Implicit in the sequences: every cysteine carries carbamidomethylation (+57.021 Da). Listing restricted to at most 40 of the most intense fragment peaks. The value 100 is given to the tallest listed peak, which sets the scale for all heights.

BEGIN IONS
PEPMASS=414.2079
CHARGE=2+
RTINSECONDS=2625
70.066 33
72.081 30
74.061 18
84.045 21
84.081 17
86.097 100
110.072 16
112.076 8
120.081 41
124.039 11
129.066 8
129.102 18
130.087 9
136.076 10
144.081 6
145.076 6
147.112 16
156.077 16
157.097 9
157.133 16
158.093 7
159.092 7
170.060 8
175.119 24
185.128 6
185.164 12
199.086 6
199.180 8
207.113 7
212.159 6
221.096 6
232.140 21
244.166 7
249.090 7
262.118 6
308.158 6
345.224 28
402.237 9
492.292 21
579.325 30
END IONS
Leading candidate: M[Oxidation]TSFLGR (confidence 0.99)
Formula: C35H58N10O11S; Error: +0.6 ppm; Share of listed intensity explained: 47%; Cleavages seen: 5 of 6; Measured neutral mass: 826.401 Da; Order not fixed by the main ion series: M1-T2
Marked peaks:
74.061: T immonium
86.097: L/I immonium
120.081: F immonium
158.093: y1-NH3
175.119: y1
221.096: a2
232.140: y2
249.090: b2
345.224: y3
492.292: y4
579.325: y5

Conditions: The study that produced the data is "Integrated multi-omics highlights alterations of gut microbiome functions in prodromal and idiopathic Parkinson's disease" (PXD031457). Sample conditions: organism: human gut metagenome; material: feces. enzyme=trypsin. The instrument was Q Exactive HF.